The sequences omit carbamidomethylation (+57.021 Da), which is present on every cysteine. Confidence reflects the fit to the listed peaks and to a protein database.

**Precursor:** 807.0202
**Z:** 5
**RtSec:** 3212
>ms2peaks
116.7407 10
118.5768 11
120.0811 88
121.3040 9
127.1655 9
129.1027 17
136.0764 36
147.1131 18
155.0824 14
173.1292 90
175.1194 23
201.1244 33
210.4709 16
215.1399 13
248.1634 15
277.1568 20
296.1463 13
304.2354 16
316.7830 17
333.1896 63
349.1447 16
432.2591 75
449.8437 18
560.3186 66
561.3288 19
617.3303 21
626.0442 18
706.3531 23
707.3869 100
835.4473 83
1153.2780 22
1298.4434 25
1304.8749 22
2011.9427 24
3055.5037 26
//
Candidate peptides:
1. SLSSYVSVHAESGKVYALQPLDHEELELLQFQVSAR as its M+1 isotope	0.60
Precursor neutral mass: 4030.065 Da (M+1 peak)
Assigned peaks:
| m/z | ion |
|---|---|
| 120.08 | F immonium |
| 136.08 | Y immonium |
| 173.13 | a2 |
| 175.12 | y1 |
| 201.12 | b2 |
| 333.19 | y3 |
| 432.26 | y4 |
| 560.32 | y5 |
| 707.39 | y6 |
| 835.45 | y7 |

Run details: Organism: Homo sapiens. Digestion: trypsin. Which fragmentation method? HCD.